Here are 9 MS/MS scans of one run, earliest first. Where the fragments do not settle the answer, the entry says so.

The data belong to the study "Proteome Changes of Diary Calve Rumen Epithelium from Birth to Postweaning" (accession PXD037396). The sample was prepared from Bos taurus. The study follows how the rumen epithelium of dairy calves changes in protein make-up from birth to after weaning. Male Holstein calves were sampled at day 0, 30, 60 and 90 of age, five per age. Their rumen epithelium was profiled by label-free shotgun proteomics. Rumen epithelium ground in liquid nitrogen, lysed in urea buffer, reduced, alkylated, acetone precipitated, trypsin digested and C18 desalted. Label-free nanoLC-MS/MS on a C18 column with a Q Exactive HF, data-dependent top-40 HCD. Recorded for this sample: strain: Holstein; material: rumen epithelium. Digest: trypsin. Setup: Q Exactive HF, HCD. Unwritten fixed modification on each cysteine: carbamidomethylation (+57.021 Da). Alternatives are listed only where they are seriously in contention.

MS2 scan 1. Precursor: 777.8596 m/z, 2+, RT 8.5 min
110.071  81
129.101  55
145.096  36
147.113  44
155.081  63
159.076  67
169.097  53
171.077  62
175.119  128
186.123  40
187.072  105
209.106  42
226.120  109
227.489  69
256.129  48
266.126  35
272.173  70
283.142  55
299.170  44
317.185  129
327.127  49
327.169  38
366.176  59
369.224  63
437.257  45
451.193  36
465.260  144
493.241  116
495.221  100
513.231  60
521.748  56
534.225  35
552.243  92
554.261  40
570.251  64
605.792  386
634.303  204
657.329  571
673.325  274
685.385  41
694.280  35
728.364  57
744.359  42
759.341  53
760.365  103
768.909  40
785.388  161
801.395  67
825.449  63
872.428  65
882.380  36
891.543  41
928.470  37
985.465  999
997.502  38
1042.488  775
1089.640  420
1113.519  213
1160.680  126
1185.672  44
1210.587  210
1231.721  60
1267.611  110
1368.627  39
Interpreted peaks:
mz,ion
175.119,y1 +R
657.329,y7
728.364,y8 +A
785.388,y9 +G
872.428,y10 +S
985.465,y11 +P[+15.9949]
493.241,y11++
1042.488,y12 +G
521.748,y12++
1113.519,y13 +A
1210.587,y14 +P
605.792,y14++
1267.611,y15 +G
634.303,y15++
1368.627,y16 +T
187.072,b2 +GE
513.231,b6
570.251,b7 +G
327.127,b4-H2O
495.221,b6-H2O
552.243,b7-H2O
159.076,a2
155.081,int(GP)
169.097,int(PA)
171.077,int(GP[+15.9949])
226.120,int(GPA)
256.129,int(TGP)
283.142,int(GPAG)
Call: GETGPAGP[+15.9949]SGAP[+15.9949]GPAGSR
Probability: 0.70
Observed mass: 1553.705 Da

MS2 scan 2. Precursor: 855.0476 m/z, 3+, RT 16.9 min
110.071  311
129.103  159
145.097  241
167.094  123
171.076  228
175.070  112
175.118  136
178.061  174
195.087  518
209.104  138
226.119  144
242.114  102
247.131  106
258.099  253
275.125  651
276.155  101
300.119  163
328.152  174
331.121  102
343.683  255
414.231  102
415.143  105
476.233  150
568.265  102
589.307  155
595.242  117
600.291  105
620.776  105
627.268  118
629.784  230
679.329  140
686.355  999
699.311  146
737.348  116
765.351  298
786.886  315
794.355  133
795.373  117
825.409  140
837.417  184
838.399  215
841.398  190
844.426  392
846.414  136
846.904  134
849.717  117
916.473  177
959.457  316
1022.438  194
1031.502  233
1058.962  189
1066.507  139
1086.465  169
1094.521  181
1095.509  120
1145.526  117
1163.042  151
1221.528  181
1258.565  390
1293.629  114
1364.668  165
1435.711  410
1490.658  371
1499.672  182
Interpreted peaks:
mz,ion
276.155,y2 +EK
1094.521,y9
1221.528,b10
1086.465,b19++
129.103,y1-H2O
Call: EKESCASRLCASSQDSDYPLEK via the M+3 peak
Probability: 0.35
Not ruled out: DSSGSECPVCYEKFRELQGASR via the M+1 peak (0.05)
The evidence is split between these peptides.
Observed mass: 2562.121 Da (M+3 peak)

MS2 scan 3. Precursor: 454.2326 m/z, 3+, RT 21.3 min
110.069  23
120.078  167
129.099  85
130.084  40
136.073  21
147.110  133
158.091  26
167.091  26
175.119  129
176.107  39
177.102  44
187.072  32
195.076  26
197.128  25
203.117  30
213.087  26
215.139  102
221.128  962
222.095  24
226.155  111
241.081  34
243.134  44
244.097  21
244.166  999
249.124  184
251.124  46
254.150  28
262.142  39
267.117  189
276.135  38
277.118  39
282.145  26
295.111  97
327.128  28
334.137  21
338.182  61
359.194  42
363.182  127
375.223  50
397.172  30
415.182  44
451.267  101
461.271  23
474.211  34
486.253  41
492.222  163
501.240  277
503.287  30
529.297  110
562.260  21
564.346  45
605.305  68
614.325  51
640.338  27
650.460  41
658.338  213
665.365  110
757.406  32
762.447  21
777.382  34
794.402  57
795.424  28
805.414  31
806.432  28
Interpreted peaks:
mz,ion
147.110,y1 +K
244.166,y2 +P
501.240,y4 +CP
251.124,y4++
614.325,y5 +L
486.253,y8++ +EEV
277.118,b2 +EF
129.099,y1-H2O
130.084,y1-NH3
249.124,a2
120.078,imm F
Call: EFLEEVLCPPK
Probability: 0.98
Theoretical neutral mass: 1359.6744 Da | Share of listed intensity explained: 35% | Cleavages seen: 6 of 10 | Observed mass: 1359.676 Da

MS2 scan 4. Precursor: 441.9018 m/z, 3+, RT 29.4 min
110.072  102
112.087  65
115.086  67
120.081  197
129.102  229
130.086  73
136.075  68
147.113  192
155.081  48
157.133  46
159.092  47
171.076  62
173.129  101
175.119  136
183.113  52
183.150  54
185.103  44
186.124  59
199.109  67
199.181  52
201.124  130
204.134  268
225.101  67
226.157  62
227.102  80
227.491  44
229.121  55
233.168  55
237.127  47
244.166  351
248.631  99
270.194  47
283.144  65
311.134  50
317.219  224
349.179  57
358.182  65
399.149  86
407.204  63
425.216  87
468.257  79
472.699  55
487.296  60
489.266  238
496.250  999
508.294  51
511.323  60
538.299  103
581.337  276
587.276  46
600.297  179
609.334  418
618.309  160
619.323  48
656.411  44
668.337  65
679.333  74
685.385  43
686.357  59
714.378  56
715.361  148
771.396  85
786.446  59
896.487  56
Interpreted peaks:
mz,ion
147.113,y1 +K
204.134,y2 +G
317.219,y3 +L
489.266,y5 +GD
618.309,y6 +E
715.361,y7 +P
358.182,y7++
496.250,b4
248.631,b4++
609.334,b5 +L
129.102,y1-H2O
130.086,y1-NH3
186.124,y2-H2O
600.297,y6-H2O
349.179,y7-H2O++
468.257,a4
581.337,a5
199.109,int(PE-CO)
227.102,int(PE)
270.194,int(LR)
399.149,int(PEGD)
112.087,imm R-NH3
Call: ED[-18.0106]LRLPEGDLGK
Probability: 0.45
Not ruled out: E[-18.0106]DLRLPEGDLGK (0.40)
These differ only in where the modification sits.
Observed mass: 1322.684 Da

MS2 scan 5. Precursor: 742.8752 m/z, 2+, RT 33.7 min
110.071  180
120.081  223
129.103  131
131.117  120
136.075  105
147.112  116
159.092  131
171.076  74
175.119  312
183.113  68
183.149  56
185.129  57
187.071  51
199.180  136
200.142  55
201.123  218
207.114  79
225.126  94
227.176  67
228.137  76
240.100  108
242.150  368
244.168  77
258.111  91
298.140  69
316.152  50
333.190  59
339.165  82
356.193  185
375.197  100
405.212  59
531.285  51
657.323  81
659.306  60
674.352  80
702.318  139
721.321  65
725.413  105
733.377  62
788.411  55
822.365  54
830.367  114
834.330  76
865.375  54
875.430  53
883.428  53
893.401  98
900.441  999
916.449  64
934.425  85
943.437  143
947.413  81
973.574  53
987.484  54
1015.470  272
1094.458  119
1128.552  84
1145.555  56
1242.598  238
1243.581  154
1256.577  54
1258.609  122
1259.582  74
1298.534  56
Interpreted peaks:
mz,ion
175.119,y1 +R
375.197,y3 +AE
674.352,y6 +ALD
900.441,y8 +PE
1015.470,y9 +D
1128.552,y10 +L
1242.598,y11 +N
242.150,b2 +LQ
356.193,b3 +N
657.323,y6-NH3
225.126,b2-NH3
339.165,b3-NH3
185.129,int(AL)
187.071,int(DA)
298.140,int(PEA)
Call: LQNLDPEALDAER via the M+1 peak
Probability: 0.99
Theoretical neutral mass: 1482.7314 Da | Share of listed intensity explained: 41% | Cleavages seen: 7 of 12 | Observed mass: 1483.736 Da (M+1 peak)

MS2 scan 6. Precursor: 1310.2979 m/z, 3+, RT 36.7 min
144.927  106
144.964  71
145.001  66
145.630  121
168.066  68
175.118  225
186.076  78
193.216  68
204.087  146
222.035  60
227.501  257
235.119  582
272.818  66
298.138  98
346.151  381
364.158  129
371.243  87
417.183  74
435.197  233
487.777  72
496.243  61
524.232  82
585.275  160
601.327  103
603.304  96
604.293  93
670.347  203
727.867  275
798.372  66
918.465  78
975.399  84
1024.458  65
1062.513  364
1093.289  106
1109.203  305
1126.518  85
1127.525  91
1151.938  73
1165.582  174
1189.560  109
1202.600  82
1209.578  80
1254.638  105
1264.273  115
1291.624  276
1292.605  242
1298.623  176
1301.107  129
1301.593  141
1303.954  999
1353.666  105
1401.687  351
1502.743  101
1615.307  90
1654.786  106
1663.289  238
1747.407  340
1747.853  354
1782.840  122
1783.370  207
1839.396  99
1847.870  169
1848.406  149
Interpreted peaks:
mz,ion
175.118,y1 +R
601.327,y5
670.347,y11++
727.867,y12++ +D
1062.513,y19++
1401.687,y26++
1663.289,y31++
1782.840,y34++ +APA
1264.273,y36+++ +PE
235.119,b2 +HP
364.158,b3 +E
435.197,b4 +A
1126.518,b11
1165.582,y10-H2O
1654.786,y31-NH3++
346.151,b3-H2O
417.183,b4-H2O
585.275,b6-H2O
1303.954,precursor-H2O+++
298.138,int(PEA)
524.232,int(PPEAE)
1127.525,b11 13C
Call: HPEAPAPPEAEPPGALQDGAQGLQDDRPQVEEPESLR via the M+1 peak
Probability: 0.90
Theoretical neutral mass: 3926.8671 Da | Share of listed intensity explained: 50% | Cleavages seen: 11 of 36 | Observed mass: 3927.872 Da (M+1 peak)

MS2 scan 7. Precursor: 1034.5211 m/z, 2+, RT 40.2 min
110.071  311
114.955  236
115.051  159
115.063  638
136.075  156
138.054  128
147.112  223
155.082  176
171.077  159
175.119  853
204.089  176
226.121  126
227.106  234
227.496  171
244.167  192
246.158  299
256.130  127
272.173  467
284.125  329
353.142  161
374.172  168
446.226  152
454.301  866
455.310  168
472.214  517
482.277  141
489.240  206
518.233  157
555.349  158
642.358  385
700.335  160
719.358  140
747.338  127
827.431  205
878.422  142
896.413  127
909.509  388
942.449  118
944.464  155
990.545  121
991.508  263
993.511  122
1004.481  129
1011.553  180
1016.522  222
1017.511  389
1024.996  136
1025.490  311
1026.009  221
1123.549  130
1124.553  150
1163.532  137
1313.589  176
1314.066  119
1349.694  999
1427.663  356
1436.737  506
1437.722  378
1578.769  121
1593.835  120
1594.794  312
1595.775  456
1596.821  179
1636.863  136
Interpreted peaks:
mz,ion
147.112,y1 +K
454.301,y4 +PPI
555.349,y5 +T
909.509,y9
1349.694,y13
1436.737,y14 +S
1636.863,y16 +SL
155.082,b2 +GP
284.125,b3 +E
518.233,b5 +FS
993.511,y10-NH3
700.335,b7-H2O
256.130,a3
1025.490,precursor-NH3++
374.172,int(PEF)
Call: GPEFSLSPNQTPEGATPPIK via the M+1 peak
Probability: 0.99
Theoretical neutral mass: 2066.0320 Da | Share of listed intensity explained: 30% | Cleavages seen: 10 of 19 | Observed mass: 2067.028 Da (M+1 peak)

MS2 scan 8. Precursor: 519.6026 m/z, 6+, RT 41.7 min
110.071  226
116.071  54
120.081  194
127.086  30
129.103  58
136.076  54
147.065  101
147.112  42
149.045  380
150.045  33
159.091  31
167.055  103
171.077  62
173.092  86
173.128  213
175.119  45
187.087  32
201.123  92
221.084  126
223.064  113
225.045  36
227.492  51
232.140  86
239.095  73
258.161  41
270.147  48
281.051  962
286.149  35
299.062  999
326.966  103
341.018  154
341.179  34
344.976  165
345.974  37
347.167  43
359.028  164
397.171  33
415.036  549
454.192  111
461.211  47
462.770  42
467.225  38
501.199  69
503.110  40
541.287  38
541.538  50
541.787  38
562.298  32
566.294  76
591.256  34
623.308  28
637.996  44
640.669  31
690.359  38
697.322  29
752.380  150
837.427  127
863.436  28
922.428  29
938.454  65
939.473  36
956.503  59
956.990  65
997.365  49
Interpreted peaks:
mz,ion
175.119,y1 +R
232.140,y2 +G
347.167,y3 +D
461.211,y4 +N
637.996,b18+++
467.225,y9-NH3++
110.071,imm H
120.081,imm F
136.076,imm Y
Call: VSGHLLVGHTPVHFTDVDLHAYVVGNDGR via the M+1 peak
Probability: 0.30
Observed mass: 3111.572 Da (M+1 peak)

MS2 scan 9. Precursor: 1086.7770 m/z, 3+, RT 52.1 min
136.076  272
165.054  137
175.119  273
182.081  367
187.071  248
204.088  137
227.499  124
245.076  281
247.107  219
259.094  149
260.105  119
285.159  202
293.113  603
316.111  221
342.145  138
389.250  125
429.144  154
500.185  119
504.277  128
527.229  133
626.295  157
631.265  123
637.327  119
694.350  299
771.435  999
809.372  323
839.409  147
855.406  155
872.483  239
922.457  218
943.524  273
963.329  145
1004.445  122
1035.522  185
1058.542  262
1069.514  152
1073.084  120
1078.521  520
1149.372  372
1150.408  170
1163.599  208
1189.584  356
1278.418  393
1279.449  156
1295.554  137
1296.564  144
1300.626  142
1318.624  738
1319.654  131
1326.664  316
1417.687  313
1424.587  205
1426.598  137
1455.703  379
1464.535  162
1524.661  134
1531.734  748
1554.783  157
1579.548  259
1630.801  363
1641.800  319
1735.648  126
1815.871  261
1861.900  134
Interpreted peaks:
mz,ion
182.081,y1 +Y
963.329,y8
1149.372,y10 +GE
1278.418,y11 +E
1464.535,y13 +SV
1579.548,y14 +D
1735.648,y16 +GV
245.076,b2 +ED
631.265,b6
1295.554,b11
1424.587,b12 +E
293.113,y2-H2O
429.144,b4-H2O
500.185,b5-H2O
316.111,int(EGE)
136.076,imm Y
1296.564,b11 13C
Call: EDMAALEKDYEEVGVDSVEGEGEEEGEEY plus a sodium ion in place of a proton (+21.982 Da), site not determined
Probability: 0.40
Observed mass: 3257.309 Da